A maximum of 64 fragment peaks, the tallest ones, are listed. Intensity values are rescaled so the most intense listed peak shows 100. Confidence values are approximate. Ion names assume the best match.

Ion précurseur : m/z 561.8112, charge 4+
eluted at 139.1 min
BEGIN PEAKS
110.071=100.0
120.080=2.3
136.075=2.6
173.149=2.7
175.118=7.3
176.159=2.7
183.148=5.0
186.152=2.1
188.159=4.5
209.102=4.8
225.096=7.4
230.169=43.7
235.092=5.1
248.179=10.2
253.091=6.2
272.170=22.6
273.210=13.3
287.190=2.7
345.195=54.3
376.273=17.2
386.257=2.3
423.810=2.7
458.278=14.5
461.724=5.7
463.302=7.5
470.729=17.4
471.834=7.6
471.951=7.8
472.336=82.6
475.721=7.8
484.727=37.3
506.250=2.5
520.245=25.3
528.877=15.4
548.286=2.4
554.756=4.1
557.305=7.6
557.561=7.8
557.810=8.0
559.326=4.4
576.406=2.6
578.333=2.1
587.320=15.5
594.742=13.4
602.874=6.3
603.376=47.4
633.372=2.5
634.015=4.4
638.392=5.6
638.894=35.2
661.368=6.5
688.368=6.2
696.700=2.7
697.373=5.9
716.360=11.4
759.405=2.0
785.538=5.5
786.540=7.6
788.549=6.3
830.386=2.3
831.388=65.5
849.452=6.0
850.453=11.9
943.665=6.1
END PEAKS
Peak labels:
* 110.071 = Imm-H
* 209.102 = internal HA
* 225.096 = internal DH-CO
* 230.169 = cleaved tag
* 253.091 = internal DH
* 345.195 = b1
* 376.273 = y1
* 423.810 = y3²⁺
* 458.278 = b2
* 471.951 = y8³⁺
* 472.336 = y4²⁺
* 475.721 = b6-H2O²⁺
* 484.727 = b6²⁺
* 520.245 = b7²⁺
* 528.877 = y5²⁺
* 557.305 = precursor-H2O⁴⁺
* 557.561 = precursor-H2O⁴⁺ 13C
* 557.810 = precursor-H2O⁴⁺ 13C2
* 559.326 = a3
* 587.320 = b3
* 594.742 = b8²⁺
* 603.376 = y6²⁺
* 634.015 = y12³⁺
* 638.894 = y7²⁺
* 688.368 = a4
* 716.360 = b4
* 831.388 = b5
* 943.665 = y4
Candidate peptides:
1. [TMT6plex]-DLEEDHAC[Methylthio]IPIK[TMT6plex]K[TMT6plex] - 99%
Mods: a TMT 6/10/11-plex tag on the N-terminus, methylthio (MMTS) blocking on C8, a TMT 6/10/11-plex tag on K12 and a TMT 6/10/11-plex tag on K13 | Chemical formula: C90[13C]12H169N20[15N]3O28S2 | Monoisotopic mass: 2243.2262 Da | Precursor mass error: -4.7 ppm | Explained intensity: 76% | Bond coverage: 11 of 12 | Observed mass: 2243.216 Da | Residues the ladder does not order: I11-K12

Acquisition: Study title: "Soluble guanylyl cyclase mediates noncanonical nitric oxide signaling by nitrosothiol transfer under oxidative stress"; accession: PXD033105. The study covers Mus musculus and Rattus norvegicus. Digestion of the proteins employed trypsin. The mass spectrometer was Q Exactive HF.